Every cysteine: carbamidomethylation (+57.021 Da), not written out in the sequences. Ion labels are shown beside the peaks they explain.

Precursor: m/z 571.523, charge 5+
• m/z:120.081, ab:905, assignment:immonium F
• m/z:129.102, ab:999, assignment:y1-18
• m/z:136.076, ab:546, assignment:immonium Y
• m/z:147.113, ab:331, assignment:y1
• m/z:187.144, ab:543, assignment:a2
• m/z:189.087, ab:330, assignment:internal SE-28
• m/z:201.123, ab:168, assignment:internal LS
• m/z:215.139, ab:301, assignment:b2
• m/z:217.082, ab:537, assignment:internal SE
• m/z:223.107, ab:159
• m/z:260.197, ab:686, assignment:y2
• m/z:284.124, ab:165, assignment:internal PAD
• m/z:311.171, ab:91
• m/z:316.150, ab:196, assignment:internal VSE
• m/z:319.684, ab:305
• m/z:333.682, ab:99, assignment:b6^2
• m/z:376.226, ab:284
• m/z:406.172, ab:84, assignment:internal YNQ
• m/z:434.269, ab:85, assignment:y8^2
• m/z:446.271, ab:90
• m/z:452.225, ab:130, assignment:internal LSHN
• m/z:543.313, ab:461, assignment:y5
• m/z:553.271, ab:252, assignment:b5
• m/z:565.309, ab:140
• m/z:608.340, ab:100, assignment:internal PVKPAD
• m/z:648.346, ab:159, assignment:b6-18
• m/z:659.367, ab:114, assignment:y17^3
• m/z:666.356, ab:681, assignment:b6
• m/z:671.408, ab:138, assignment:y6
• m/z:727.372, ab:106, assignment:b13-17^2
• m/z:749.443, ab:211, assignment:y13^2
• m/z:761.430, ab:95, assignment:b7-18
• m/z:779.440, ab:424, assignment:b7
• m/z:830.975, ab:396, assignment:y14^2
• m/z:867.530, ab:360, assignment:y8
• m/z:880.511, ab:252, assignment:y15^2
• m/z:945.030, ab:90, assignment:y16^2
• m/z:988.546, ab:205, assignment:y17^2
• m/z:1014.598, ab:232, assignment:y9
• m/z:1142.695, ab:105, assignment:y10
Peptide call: TLSHNLLVSEVYNQLKFPVKPADLK, confident, 99%
Formula: C132H213N33O37 | Bonds covered: 16 of 24 | Protein match: Cullin-4B (CUL4B, Q13620) | Location: 863-887 | Taxon: Homo sapiens | Order not shown by the fragments: T1-L2, S3-N5, N13-L15, P18-V19, P21-D23

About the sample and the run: The biological source of the sample is Homo sapiens. Digestion: trypsin. These are HCD spectra.